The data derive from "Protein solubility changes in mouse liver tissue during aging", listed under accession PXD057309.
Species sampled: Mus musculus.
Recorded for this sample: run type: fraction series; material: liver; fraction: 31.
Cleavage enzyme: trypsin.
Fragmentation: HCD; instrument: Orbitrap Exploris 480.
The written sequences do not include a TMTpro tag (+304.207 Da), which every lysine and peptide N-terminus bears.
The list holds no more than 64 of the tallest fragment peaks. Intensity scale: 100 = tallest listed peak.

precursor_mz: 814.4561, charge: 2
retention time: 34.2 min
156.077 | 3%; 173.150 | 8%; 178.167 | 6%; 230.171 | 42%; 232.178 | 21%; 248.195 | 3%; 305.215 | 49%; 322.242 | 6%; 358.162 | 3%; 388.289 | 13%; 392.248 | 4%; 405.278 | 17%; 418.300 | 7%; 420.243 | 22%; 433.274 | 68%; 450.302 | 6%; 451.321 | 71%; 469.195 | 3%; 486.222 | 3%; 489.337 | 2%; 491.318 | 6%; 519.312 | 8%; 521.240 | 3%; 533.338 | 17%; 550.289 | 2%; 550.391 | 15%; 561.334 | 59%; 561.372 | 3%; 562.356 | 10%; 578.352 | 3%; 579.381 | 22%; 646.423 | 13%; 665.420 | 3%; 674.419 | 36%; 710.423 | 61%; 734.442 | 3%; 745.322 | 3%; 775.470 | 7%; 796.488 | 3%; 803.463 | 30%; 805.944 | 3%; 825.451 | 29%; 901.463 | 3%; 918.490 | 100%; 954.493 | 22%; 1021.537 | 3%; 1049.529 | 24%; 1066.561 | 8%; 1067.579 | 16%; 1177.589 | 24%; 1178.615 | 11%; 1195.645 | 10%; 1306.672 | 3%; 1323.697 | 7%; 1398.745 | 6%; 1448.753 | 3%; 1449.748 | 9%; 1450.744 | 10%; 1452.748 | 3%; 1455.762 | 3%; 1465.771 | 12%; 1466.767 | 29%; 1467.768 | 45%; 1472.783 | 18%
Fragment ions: {"305.22": "intact tag", "358.16": "internal LED", "405.28": "a1", "433.27": "b1", "451.32": "y1", "486.22": "internal QLED", "533.34": "a2", "561.33": "b2", "561.37": "y2-H2O", "562.36": "y2-NH3", "579.38": "y2", "646.42": "a3", "674.42": "b3", "710.42": "y3", "775.47": "a4", "803.46": "b4", "805.94": "precursor-NH3 2+", "825.45": "y4", "901.46": "b5-NH3", "918.49": "b5", "954.49": "y5", "1021.54": "a6", "1049.53": "b6", "1067.58": "y6", "1177.59": "b7", "1178.62": "y7-NH3", "1195.65": "y7"}
First choice: QQLEDMQK
Match confidence: almost certain
Chemical formula: C57[13C]14H120N14[15N]4O22S
Calculated monoisotopic mass: 1626.8896 Da
Share of listed intensity explained: 67%
Backbone bonds with an ion: 7 of 7
Organism: Mus musculus
Order not fixed by the main ion series: none